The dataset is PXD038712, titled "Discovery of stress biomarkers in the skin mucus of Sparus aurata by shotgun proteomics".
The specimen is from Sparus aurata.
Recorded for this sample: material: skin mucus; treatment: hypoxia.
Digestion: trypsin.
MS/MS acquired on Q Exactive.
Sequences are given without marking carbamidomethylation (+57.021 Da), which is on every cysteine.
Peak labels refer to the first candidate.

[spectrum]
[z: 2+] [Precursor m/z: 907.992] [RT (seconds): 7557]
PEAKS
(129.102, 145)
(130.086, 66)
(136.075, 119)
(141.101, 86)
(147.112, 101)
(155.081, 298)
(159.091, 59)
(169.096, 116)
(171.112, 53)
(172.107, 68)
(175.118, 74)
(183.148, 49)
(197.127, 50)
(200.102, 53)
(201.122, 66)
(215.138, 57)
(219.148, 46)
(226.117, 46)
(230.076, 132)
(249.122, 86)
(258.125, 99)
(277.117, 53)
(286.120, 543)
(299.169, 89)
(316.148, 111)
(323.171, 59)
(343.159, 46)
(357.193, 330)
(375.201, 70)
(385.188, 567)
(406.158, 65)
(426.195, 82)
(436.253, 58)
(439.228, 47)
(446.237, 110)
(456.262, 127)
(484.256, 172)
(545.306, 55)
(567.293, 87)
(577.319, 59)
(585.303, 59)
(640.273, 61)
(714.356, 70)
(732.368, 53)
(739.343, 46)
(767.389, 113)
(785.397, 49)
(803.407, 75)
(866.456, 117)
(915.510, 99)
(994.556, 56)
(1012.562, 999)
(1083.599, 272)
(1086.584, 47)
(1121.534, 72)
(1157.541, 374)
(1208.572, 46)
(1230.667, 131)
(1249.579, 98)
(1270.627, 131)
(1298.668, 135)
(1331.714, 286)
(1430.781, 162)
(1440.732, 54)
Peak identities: 129.102 y1-18; 130.086 y1-17; 141.101 internal-AP-28; 147.112 y1; 155.081 b2; 169.096 internal-AP; 197.127 internal-LT-18; 201.122 internal-VT; 215.138 internal-LT; 226.117 internal-PQ; 249.122 internal-TF; 258.125 a3; 286.120 b3; 323.171 internal-PPQ; 357.193 a4; 385.188 b4; 436.253 internal-PPQL; 456.262 a5; 484.256 b5; 567.293 b6-18; 577.319 y5; 585.303 b6; 714.356 b7-18; 732.368 b7; 785.397 b8-18; 803.407 b8; 915.510 y8; 994.556 y9-18; 1012.562 y9; 1083.599 y10; 1230.667 y11; 1331.714 y12; 1430.781 y13
ID: PGMVVTFAPPQLTTEVK - 0.99
Formula: C83H135N19O24S
Calculated mass: 1813.9648 Da
Explained intensity: 67%
Bond coverage: 10 of 16
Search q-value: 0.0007